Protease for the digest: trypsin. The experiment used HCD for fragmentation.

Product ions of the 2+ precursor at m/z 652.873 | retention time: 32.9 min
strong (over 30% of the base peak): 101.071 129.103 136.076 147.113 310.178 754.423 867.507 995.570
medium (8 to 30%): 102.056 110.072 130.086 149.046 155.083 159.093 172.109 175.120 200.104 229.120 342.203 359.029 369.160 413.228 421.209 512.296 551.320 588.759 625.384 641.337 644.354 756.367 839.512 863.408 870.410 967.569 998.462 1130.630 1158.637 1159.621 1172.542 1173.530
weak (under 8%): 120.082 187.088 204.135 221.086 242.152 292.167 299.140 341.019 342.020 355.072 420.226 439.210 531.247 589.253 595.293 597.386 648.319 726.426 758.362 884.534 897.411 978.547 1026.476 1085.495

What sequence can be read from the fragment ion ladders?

With a charge of 2+, the precursor at m/z 652.873 amounts to 1303.731 Da as a neutral molecule.

Series: y; read from: C-terminus; start: water plus a proton (19.018):
y1 147.113: +128.095 = K
y2 310.178: +163.065 = Y
y4 551.320: +241.142 = a gap that fits L/I + Q (order open)
Difference between MH+ and the last y ion: 753.42 = an open gap

b series, read from the N-terminus, beginning at a proton (1.007):
b(n) 512.296: +511.289 = an open gap
b(n) 625.384: +113.088 = L/I
b(n) 754.423: +129.039 = E
b(n) 867.507: +113.084 = L/I
b(n) 995.570: +128.063 = Q
b(n) 1158.637: +163.067 = Y
Gap between the last b ion and the whole peptide (MH+, less water): 128.09 = K

So far the sequence reads [511.289]LELQYK, with masses in place of the unread parts. Leu and Ile weigh the same, so both are written L.

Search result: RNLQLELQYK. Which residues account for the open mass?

RNLQ accounts for the 511.289 gap (calc. 511.287).
Its calculated mass is 1303.725 Da, and the precursor gives 1303.731.

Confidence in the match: almost certain
Peak labels: 101.071 = immonium Q, 102.056 = immonium E, 129.103 = y1-H2O, 130.086 = y1-NH3, 136.076 = immonium Y, 147.113 = y1, 242.152 = LQ internal, 292.167 = y2-H2O, 310.178 = y2, 420.226 = y3-H2O, 421.209 = y3-NH3, 512.296 = b4, 551.320 = y4, 597.386 = a5, 625.384 = b5, 644.354 = precursor-NH3²⁺, 726.426 = a6, 754.423 = b6, 839.512 = a7, 867.507 = b7, 967.569 = a8, 978.547 = b8-NH3, 995.570 = b8, 1130.630 = y9-H2O, 1158.637 = b9
Looks chimeric with: QAWAYYSSGANDEVTHR, 3+, precursor 652.29. Ions: 175.120 = y1, 200.104 = b2, 413.228 = y3, 641.337 = y5, 756.367 = y6, 870.410 = y7, 1085.495 = y10, 1172.542 = y11